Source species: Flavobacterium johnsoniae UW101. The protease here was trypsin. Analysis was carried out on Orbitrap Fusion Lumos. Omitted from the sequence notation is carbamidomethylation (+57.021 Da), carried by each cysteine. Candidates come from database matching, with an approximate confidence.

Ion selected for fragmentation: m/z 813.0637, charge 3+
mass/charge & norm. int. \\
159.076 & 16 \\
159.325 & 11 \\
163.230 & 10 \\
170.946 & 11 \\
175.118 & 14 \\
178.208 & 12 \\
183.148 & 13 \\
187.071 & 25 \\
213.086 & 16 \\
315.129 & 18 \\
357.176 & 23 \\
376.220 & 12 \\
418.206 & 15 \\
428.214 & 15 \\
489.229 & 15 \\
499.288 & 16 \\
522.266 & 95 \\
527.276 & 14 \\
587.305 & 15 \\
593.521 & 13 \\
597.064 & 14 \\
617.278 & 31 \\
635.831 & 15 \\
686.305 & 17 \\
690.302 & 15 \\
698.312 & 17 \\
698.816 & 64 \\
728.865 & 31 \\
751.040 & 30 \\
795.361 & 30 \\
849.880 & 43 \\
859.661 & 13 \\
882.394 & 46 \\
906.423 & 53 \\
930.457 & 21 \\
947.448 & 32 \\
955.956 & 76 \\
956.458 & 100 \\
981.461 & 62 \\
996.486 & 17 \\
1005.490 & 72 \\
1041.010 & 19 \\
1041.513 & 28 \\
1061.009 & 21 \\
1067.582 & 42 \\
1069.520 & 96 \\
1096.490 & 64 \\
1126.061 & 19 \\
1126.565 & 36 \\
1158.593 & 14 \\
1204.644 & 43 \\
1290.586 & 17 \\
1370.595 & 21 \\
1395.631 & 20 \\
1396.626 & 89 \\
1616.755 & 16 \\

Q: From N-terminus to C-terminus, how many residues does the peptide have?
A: The peptide has 23 residues.

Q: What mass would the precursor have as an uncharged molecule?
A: Multiplying (m/z − 1.00728) by 3 gives a neutral mass of 2436.169 Da.

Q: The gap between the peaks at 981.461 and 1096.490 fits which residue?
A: The step is 115.029; aspartate (D) has residue mass 115.027 and matches it.

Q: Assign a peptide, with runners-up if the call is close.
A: {"GEIGAVVLGRDHHDVSGTDSPYR": "99%"}

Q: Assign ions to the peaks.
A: y17++ M+1 at 956.458; y20++ at 1069.520; y4 at 522.266; y17++ at 955.956; y18++ at 1005.490; y10 at 1096.490; y9 at 981.461; y16++ at 906.423; y8 at 882.394; y15++ at 849.880; b12 at 1204.644; b11 at 1067.582; y21++ M+1 at 1126.565; y17-NH3++ at 947.448; y11++ at 617.278; b14++ at 728.865; y7 at 795.361; y21+++ at 751.040; y19++ M+1 at 1041.513; b2 at 187.071; b4 at 357.176; y12 at 1370.595; y20-NH3++ at 1061.009; y19++ at 1041.010; y21++ at 1126.061; y18-H2O++ at 996.486; a2 at 159.076; a6 at 499.288; b5 at 428.214; y3-NH3 at 418.206; b6 at 527.276; y1 at 175.118